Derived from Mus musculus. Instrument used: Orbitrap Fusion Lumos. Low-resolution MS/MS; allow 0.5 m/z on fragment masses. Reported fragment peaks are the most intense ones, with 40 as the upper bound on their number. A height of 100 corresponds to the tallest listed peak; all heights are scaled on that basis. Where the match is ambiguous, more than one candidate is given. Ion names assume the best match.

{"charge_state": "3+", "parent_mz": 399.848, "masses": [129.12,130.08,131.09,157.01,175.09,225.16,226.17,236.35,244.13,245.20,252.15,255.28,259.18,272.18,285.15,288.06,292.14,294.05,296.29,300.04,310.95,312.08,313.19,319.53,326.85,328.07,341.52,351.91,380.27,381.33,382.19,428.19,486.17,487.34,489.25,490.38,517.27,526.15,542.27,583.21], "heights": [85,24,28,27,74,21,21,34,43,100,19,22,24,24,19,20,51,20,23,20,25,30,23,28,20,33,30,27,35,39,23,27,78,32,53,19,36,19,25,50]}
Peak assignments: a1 129.12, y1-18 or y2^2 157.01, y1 175.09, a2 226.17, b5-98^2 259.18, y5^2 292.14, b3-17 or y2-18 294.05, y2 312.08, y4 486.17, y4+i 487.34, y5 583.21
Peptide matches:
1) RPGS(ph)HPSSHR (99%)
Formula: C45H73N20O17P | Calculated mass: 1196.5200 Da | Matched intensity: 36% | Taxon: Mus musculus | Precursor neutral mass: 1196.522 Da